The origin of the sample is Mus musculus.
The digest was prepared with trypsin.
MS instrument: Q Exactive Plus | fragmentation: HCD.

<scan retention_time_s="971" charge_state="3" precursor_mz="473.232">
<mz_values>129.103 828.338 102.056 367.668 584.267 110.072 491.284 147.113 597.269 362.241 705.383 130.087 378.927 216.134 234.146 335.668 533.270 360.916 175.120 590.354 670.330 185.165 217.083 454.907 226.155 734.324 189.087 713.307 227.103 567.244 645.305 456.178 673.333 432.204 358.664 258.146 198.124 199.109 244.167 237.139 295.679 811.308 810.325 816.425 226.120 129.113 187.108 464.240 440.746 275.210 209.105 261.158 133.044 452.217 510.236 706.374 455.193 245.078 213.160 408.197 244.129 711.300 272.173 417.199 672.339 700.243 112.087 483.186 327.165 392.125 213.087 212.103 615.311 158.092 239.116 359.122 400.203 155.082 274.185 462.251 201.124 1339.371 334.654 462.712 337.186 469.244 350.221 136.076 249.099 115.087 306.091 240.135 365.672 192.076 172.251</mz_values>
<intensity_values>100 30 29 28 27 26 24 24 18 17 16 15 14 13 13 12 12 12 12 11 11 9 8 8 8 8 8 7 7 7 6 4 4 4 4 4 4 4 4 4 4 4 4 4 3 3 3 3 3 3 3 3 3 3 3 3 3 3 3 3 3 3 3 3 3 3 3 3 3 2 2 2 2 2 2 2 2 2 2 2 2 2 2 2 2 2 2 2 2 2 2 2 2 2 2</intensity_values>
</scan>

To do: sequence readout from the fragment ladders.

From precursor m/z 473.232 and charge 3+, the neutral mass comes to 1416.674 Da.

y series, read from the C-terminus, beginning at water plus a proton (19.018):
y1 147.113: +128.095 = K
y2 275.210: +128.097 = K
y3 362.241: +87.031 = S
y4 491.284: +129.043 = E
y5 590.354: +99.070 = V
y6 705.383: +115.029 = D
MH+ minus the last y ion: 712.30 = residues not identified by this step

From a start of one proton (1.007), the b ions read from the N-terminal end:
b2 226.155: +225.148 = a gap, perhaps K + P
b4 469.244: +243.089 = a gap, perhaps D + Q, or E + N, or G + W
b5 584.267: +115.023 = D
b6 713.307: +129.040 = E
b7 828.338: +115.031 = D

Combined: [225.148][243.089]DEDVESKK. These steps give only the mass of each gap.

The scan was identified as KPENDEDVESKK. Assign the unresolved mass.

KP weighs 225.148, for the gap of 225.148.
EN weighs 243.086, for the gap of 243.089.
Calculated mass 1416.673 Da; observed 1416.674 Da.

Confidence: confident
Peak assignments:
129.103,y1-H2O
828.338,b7
102.056,imm(E)
584.267,b5
491.284,y4
147.113,y1
362.241,y3
705.383,y6
130.087,y1-NH3
590.354,y5
226.155,b2
713.307,b6
567.244,b5-NH3
645.305,y11++
237.139,y4-H2O++
295.679,y5++
811.308,b7-NH3
810.325,b7-H2O
226.120,b4-H2O++
275.210,y2
452.217,b4-NH3
700.243,int. PENDED
359.122,int. END
337.186,b3-H2O
469.244,b4